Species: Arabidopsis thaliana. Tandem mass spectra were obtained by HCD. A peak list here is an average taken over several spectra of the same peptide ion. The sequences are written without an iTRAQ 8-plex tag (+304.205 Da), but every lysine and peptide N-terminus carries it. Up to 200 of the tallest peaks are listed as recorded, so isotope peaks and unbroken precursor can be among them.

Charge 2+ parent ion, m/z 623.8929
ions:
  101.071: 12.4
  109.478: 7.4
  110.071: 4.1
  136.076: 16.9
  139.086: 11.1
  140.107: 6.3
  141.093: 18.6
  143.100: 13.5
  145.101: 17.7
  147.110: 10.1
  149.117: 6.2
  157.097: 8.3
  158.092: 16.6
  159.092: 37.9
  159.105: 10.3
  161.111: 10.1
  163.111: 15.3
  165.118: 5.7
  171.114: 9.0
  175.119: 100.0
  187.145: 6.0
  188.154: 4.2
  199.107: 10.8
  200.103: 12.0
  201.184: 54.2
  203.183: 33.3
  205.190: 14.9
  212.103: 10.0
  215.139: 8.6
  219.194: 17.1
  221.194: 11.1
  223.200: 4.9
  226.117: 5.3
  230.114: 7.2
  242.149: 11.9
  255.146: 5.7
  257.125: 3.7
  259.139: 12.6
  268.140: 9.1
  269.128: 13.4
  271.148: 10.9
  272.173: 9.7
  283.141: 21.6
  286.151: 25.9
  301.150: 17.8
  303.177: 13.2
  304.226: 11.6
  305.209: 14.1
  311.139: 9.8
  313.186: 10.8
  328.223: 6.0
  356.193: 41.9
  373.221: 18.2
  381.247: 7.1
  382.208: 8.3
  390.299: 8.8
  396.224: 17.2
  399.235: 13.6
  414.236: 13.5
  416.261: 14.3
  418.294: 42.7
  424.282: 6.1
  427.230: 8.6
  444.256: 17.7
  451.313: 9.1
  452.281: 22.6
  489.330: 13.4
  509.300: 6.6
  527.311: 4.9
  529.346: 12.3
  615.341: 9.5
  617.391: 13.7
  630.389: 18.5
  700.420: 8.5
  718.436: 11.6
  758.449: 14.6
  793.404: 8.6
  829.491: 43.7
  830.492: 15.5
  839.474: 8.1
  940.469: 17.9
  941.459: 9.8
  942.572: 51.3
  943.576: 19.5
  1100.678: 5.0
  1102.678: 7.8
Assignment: IAQTLLQR (confidence 99%)
Modifications: only the fixed ones
Molecular formula: C48[13C]7H99N16[15N]O15
Calculated monoisotopic mass: 1245.7712 Da
Share of listed intensity explained: 36%
Cleavages seen: 7 of 7
Protein: Protein PLASTID TRANSCRIPTIONALLY ACTIVE 16, chloroplastic (PTAC16, Q9STF2)
Residues: 107-114
Taxon: Arabidopsis thaliana
Order not shown by the fragments: none
Peak identities:
ion	m/z
Q immonium	101.071
y1-NH3	158.092
y1	175.119
int(AQT-H2O)	283.141
y2-NH3	286.151
int(AQT)	301.150
y2	303.177
cleaved tag	305.209
int(TLL)	328.223
a1	390.299
y3-NH3	399.235
int(AQTL)	414.236
y3	416.261
b1	418.294
b2	489.330
y4	529.346
b3	617.391
y5	630.389
b4-H2O	700.420
b4	718.436
y6	758.449
y7	829.491
y7 13C	830.492